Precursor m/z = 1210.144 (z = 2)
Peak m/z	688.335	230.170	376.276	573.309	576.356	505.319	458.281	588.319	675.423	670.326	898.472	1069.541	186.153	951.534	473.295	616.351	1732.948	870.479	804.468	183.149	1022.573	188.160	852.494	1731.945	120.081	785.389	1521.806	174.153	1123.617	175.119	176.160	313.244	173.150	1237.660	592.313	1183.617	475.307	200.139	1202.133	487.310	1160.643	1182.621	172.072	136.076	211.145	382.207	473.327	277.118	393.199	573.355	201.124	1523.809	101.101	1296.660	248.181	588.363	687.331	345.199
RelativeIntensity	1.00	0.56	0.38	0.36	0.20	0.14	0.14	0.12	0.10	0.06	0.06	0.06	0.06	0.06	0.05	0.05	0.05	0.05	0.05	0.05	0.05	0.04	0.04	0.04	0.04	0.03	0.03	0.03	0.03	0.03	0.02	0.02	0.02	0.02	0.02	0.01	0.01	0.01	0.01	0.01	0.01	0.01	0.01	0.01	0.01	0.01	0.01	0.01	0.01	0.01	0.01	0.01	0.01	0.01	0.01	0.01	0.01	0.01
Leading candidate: (tmt)-K(succ)DDPIGNLNTAFEVAEK(tmt) (fairly confident, 90%)
PTMs: a TMT 6/10/11-plex tag on the N-terminus, succinylation on K1 and a TMT 6/10/11-plex tag on K17
Chemical formula: C101[13C]8H173N23[15N]2O36
Calculated mass: 2418.2684 Da
Cleavages seen: 15 of 16
Measured neutral mass: 2418.273 Da
Fragment assignments: 688.34 is b(3); 230.17 is tag ion; 376.28 is y(1); 573.31 is b(2); 576.36 is y(3); 505.32 is y(2); 458.28 is b(1); 675.42 is y(4); 670.33 is b(3)-H2O; 898.47 is b(5); 1069.54 is b(7); 951.53 is y(6); 1732.95 is y(14) isotope; 870.48 is a(5); 804.47 is y(5); 183.15 is int(PI-CO); 1022.57 is y(7); 1731.95 is y(14); 120.08 is imm. F; 785.39 is b(4); 1521.81 is y(12); 1123.62 is y(8); 1237.66 is y(9); 1183.62 is b(8) isotope; 487.31 is y(2)-H2O; 1182.62 is b(8); 172.07 is int(GN); 211.15 is int(PI); 382.21 is int(PIGN); 277.12 is int(FE); 1296.66 is b(9)

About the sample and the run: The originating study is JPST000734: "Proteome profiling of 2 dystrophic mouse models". In terms of species, the sample is from Mus musculus. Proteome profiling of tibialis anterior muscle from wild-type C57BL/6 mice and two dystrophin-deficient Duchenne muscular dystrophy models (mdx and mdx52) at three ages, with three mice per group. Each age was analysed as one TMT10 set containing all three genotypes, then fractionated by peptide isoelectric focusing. Enzyme used for proteolysis: trypsin. The spectra come from Q Exactive, and fragmentation was by HCD.